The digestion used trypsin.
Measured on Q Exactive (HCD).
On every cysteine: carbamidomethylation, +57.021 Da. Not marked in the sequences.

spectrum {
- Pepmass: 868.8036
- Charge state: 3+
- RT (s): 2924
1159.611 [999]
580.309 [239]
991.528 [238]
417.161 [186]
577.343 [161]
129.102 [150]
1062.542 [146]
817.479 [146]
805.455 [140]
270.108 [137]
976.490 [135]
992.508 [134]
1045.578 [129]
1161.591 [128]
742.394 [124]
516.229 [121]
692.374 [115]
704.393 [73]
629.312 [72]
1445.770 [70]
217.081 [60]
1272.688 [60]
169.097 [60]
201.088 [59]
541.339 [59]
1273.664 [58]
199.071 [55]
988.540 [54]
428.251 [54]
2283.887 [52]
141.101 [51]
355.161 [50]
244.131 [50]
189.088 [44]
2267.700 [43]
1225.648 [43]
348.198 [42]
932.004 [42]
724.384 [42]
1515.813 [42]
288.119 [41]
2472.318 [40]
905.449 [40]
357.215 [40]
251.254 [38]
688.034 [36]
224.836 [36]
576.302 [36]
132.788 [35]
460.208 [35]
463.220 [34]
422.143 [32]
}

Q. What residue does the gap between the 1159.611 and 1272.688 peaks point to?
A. Subtraction gives 113.077, which matches the residue mass of leucine or isoleucine (L/I) (113.084).

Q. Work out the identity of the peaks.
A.
* 141.101 = internal PA-CO
* 169.097 = internal PA
* 189.088 = a2
* 199.071 = b2-H2O
* 201.088 = internal AE
* 217.081 = b2
* 244.131 = internal DK
* 270.108 = b3-H2O
* 288.119 = b3
* 355.161 = internal PAGE
* 357.215 = internal LDK
* 417.161 = b4
* 428.251 = internal ALDK
* 463.220 = internal YALD
* 516.229 = b5
* 577.343 = y5
* 580.309 = y11++
* 629.312 = b6
* 692.374 = y6
* 724.384 = b7-H2O
* 742.394 = b7
* 805.455 = y7
* 905.449 = b8
* 932.004 = y17++
* 976.490 = b9
* 988.540 = y18++
* 991.528 = y9
* 1062.542 = y10
* 1159.611 = y11
* 1272.688 = y12
* 1445.770 = b13
* 1515.813 = y14
* 2472.318 = y23-NH3

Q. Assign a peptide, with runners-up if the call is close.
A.
* DTAEVLLYALDKLPAGEIDFAALR (prob. 0.99)

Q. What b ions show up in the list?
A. b2, b3, b4, b5, b6, b7, b8, b9 and b13.

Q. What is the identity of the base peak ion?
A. m/z 1159.611 is labelled y11, which refers to the last 11 residues (PAGEIDFAALR), charge 1+.

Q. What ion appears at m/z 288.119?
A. m/z 288.119 is assigned as b3, that is, the first 3 residues (DTA), charge 1+.